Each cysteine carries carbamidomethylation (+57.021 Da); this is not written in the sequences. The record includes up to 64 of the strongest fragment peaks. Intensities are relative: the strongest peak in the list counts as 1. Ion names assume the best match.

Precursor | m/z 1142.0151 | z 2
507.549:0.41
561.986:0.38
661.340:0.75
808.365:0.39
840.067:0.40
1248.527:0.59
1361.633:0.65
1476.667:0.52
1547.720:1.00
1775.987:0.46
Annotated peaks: 661.340 -> y7, 1361.633 -> y13, 1476.667 -> y14, 1547.720 -> y15, 1248.527 -> b11-17
Putative peptide: EMFSQLADLDDELDGMGAIGR (60%)
Measured neutral mass: 2282.016 Da

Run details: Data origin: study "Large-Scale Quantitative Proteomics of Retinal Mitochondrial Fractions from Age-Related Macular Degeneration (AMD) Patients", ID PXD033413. In terms of species, the sample is from Homo sapiens. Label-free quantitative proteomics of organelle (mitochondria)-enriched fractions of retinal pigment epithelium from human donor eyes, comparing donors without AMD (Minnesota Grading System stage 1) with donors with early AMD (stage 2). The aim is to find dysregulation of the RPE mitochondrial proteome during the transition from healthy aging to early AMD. Recorded for this sample: material: retinal pigment epithelium, organelle-enriched fraction; clinical group: no AMD (Minnesota Grading System stage 1). Digestion enzyme: trypsin. Spectra were acquired on Orbitrap Fusion Lumos.